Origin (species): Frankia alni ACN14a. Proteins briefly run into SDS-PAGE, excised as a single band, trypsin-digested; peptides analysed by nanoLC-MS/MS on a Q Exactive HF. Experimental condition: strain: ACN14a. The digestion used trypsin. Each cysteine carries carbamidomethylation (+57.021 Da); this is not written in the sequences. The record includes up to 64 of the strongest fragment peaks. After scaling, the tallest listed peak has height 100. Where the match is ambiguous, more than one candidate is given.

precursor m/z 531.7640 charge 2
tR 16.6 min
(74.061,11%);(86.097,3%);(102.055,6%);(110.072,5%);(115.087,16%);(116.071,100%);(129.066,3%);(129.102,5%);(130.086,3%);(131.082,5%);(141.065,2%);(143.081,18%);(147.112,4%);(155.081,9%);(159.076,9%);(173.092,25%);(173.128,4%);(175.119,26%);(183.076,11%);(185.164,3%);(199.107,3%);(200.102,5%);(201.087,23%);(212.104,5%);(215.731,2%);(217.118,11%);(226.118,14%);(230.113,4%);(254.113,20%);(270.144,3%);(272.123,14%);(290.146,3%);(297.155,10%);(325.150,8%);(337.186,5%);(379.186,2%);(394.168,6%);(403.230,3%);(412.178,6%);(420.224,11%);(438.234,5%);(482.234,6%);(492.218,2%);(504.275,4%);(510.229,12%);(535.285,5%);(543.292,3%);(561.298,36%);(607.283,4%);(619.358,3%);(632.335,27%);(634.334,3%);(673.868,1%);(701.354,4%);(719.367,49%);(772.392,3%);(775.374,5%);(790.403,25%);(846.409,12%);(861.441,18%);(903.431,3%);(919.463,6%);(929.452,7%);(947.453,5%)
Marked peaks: 116.07: y1; 217.12: y2; 143.08: b2; 510.23: b5; 607.28: b6; 775.37: b8; 846.41: b9; 947.45: b10; 199.11: y2-18; 270.14: y3-18; 438.23: y5-18; 535.29: y6-18; 226.12: b3-18; 492.22: b5-18; 379.19: b8-18^2; 929.45: b10-18; 115.09: a2; 482.23: a5; 919.46: a10; 337.19: internal-PPAA; 74.06: T immonium; 102.06: E immonium; 110.07: H immonium
Suggested sequence: AATEHPPAATP
Chance of being right: 0.95
Molecular formula: C46H71N13O16
Theoretical neutral mass: 1061.5142 Da
Precursor mass error: -0.7 ppm
Protein: Dephospho-CoA kinase (coaE, Q0RGY5)
Neutral mass: 1061.513 Da
Residues the ladder does not order: T3-H5, P7-A8
Looks chimeric with: EAAASAGTLDR (2+, m/z 531.26): 175.12: y1; 201.09: b2; 272.12: b3; 290.15: y2; 403.23: y3; 504.28: y4; 561.30: y5; 632.34: y6; 719.37: y7; 790.40: y8; 861.44: y9